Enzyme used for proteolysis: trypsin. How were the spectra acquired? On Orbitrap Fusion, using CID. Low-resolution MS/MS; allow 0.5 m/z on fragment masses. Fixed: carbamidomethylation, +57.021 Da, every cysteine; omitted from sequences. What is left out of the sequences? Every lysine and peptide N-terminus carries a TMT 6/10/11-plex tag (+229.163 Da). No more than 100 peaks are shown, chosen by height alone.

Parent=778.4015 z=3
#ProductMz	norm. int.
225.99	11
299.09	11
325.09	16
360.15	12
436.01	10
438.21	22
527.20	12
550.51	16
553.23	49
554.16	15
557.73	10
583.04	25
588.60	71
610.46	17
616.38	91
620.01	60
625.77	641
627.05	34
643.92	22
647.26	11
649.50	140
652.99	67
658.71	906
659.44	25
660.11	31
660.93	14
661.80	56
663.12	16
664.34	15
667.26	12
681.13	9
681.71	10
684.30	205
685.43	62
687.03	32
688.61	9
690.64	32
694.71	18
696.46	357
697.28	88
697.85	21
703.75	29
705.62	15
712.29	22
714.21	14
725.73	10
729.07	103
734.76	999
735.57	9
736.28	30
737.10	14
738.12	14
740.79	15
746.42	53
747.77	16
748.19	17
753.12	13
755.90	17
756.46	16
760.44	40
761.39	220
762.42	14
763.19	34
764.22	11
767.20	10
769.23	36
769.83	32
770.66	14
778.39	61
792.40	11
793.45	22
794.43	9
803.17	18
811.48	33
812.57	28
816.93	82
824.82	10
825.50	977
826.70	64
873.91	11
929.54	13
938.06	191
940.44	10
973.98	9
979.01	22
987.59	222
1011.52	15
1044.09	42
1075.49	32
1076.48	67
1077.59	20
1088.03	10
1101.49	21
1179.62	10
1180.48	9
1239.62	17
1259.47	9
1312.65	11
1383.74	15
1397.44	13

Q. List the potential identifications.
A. VYAGNEHNHAAQQPQVLDI
Assignment confidence: 99%

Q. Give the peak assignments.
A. 625.77 -> b15 3+; 658.71 -> b16 3+; 661.80 -> b10 2+; 684.30 -> y6; 685.43 -> y6 iso1; 696.46 -> b17 3+; 729.07 -> b18-NH3 3+ or b18-H2O 3+; 734.76 -> b18 3+; 761.39 -> b12 2+; 825.50 -> b13 2+; 938.06 -> b15 2+; 987.59 -> b16 2+; 1044.09 -> b17 2+; 1101.49 -> b18 2+

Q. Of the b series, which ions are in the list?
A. b10, b12, b13, b15, b16, b17 and b18.

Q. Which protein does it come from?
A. Large ribosomal subunit protein uL13 (rplM, P0AA12), residues 124 to 142.

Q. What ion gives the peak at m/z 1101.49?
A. The signal at m/z 1101.49 corresponds to b18 2+, namely the first 18 residues (VYAGNEHNHAAQQPQVLD), charge 2+.